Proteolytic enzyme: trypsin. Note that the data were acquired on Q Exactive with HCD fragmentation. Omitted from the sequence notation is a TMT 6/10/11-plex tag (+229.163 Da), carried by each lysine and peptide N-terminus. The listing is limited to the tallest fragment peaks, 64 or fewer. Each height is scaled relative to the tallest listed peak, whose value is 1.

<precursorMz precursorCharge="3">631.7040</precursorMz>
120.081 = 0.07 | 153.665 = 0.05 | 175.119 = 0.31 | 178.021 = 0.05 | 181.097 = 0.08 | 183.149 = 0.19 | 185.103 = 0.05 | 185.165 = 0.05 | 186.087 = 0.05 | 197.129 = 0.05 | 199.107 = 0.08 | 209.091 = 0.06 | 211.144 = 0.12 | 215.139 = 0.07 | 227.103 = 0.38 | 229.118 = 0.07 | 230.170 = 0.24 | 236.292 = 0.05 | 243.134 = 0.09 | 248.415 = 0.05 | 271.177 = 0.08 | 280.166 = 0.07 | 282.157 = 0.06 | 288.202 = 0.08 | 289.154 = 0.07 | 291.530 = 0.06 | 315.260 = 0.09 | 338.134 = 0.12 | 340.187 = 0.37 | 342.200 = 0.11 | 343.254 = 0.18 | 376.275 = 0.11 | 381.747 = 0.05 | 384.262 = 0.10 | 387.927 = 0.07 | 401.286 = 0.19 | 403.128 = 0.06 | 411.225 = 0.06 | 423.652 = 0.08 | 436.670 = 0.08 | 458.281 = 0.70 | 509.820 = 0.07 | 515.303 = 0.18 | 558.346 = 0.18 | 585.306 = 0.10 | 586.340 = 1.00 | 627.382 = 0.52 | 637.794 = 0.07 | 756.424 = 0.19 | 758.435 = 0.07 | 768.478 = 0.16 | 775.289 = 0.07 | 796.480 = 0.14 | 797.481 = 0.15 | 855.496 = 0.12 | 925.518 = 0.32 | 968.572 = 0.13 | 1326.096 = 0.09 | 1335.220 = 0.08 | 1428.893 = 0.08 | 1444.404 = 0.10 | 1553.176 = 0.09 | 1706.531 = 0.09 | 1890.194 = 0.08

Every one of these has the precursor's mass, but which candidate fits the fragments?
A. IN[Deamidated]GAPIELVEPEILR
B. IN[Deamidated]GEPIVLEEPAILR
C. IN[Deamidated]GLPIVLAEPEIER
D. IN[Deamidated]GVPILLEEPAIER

A fits best. How many b and y ions does each candidate match? 13 for A, 6 for B, 4 for C and 4 for D.

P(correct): 0.99
Matched peaks:
y_1	175.119
y_2	288.202
y_3	401.286
y_5	627.382
y_6	756.424
y_7	855.496
y_8	968.572
b_1	343.254
b_2	458.281
b_3	515.303
b_4	586.340
b_6	796.480
b_7	925.518
y_2-NH3	271.177
y_3-NH3	384.262
a_1	315.260
a_4	558.346
a_6	768.478
int(PI-CO)	183.149
int(EP-CO)	199.107
int(EP-H2O)	209.091
int(PI)	211.144
int(IE-CO)	215.139
int(EP)	227.103
int(VE)	229.118
int(IE)	243.134
int(PIE)	340.187
int(ELV)	342.200
int(APIE)	411.225
tag ion	230.170